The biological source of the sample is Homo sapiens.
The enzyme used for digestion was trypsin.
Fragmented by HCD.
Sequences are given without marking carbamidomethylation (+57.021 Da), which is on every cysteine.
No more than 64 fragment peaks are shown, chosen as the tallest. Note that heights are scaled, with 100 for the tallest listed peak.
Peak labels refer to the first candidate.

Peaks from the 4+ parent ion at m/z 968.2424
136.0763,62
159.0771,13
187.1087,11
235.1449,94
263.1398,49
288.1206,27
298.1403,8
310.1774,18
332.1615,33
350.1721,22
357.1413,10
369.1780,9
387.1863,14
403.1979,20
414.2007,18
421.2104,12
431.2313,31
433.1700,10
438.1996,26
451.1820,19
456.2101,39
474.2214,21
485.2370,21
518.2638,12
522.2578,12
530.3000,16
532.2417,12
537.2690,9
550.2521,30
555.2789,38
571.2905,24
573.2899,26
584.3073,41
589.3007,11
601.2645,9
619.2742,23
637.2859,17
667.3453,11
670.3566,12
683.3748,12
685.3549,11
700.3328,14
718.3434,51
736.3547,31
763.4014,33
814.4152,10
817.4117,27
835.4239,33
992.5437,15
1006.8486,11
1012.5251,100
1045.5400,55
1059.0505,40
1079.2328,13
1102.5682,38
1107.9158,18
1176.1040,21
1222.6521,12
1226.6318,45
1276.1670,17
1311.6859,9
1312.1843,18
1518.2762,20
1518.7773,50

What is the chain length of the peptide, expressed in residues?
The peptide is 35 residues long.

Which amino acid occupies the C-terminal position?
Lysine, written K.

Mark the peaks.
- y27+++, 1012.53
- a2, 235.14
- imm(Y), 136.08
- y28+++, 1045.54
- b7-H2O, 718.34
- y27++ isotope, 1518.78
- b2, 263.14
- y21++, 1226.63
- PSTQAV internal, 584.31
- y18++, 1059.05
- y19++, 1102.57
- b3-H2O, 332.16
- y6, 763.40
- b8, 835.42
- b7, 736.35
- b5, 550.25
- SAE internal, 288.12
- b8-H2O, 817.41
- b6-H2O, 619.27
- b3, 350.17
- PSTQA internal, 485.24
- y20++, 1176.10
- y27++, 1518.28
- b4-H2O, 403.20
- y23++ isotope, 1312.18
- PSTQ internal, 414.20
- y2, 310.18
- y22++, 1276.17
- b6, 637.29
- y8, 992.54
- VSAE internal, 387.19
- SA internal, 159.08
- y10, 1222.65
- b5-H2O, 532.24
- a5, 522.26
- b4, 421.21
- VS internal, 187.11
- y23++, 1311.69

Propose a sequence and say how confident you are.
YVSAESVVPSTQAVTFSPSFHNQAIMVTKPVQEYK (very high, 99%)